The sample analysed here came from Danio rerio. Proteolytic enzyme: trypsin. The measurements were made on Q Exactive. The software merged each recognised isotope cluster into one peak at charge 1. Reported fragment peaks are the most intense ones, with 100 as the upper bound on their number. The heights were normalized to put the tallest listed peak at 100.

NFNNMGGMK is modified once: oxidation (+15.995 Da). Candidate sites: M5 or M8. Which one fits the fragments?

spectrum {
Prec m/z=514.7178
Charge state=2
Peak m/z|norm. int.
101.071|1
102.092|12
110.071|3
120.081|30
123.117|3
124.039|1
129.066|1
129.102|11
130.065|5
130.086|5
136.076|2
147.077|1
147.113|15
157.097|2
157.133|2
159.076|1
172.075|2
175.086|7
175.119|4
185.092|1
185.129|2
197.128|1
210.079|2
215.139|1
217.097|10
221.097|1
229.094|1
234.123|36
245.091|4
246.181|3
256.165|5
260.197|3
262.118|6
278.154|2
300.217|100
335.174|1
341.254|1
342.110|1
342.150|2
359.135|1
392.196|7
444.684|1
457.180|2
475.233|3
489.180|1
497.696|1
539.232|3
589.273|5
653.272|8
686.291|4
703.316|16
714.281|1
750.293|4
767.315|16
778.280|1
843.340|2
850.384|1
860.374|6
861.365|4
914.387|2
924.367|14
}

Placement on M5 fits y(2) at 278.154, y(3) at 335.174 and y(4) at 392.196; placement on M8 does not. The modification is assigned to M5: NFNNM(+15.99)GGMK.

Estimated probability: 99%
Explained peaks:
mz,ion
234.123,a(2)
120.081,imm(F)
703.316,y(7)-CH4SO
767.315,y(7)
147.113,y(1)
129.102,y(1)-H2O
653.272,y(6)
392.196,y(4)
262.118,b(2)
130.086,y(1)-NH3
589.273,y(6)-CH4SO
245.091,b(2)-NH3
750.293,y(7)-NH3
475.233,y(5)-CH4SO
539.232,y(5)
278.154,y(2)
914.387,y(8)
850.384,y(8)-CH4SO
335.174,y(3)
359.135,b(3)-NH3